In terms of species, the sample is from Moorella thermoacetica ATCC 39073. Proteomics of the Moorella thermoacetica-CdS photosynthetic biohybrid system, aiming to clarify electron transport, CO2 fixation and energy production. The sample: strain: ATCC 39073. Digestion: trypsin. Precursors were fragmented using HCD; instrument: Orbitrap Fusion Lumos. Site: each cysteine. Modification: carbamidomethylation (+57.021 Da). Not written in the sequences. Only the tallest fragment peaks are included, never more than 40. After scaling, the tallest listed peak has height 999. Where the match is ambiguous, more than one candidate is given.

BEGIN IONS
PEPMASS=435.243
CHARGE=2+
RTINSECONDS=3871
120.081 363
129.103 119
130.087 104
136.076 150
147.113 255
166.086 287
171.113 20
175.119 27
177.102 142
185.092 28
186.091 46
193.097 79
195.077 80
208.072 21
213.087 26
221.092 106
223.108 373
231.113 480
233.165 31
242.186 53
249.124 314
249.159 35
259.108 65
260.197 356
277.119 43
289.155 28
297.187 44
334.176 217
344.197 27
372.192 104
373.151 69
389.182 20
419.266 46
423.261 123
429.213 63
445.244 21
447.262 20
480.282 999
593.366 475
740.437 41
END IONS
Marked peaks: 147.113 = y1 | 260.197 = y2 | 423.261 = y3 | 480.282 = y4 | 593.366 = y5 | 297.187 = y5^2 | 740.437 = y6 | 277.119 = b2 | 129.103 = y1-H2O | 130.087 = y1-NH3 | 242.186 = y2-H2O | 259.108 = b2-H2O | 372.192 = b3-H2O | 429.213 = b4-H2O | 249.124 = a2 | 171.113 = int. LG | 193.097 = int. GY-CO | 221.092 = int. GY | 334.176 = int. LGY | 447.262 = int. LGYL | 120.081 = imm. F | 136.076 = imm. Y
Best hit: EFLGYLK
Posterior probability: 99%
Other possibilities: none close
Modified residues: none
Molecular formula: C43H64N8O11
Theoretical neutral mass: 868.4695 Da
Explained intensity: 70%
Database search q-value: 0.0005
Precursor neutral mass: 868.471 Da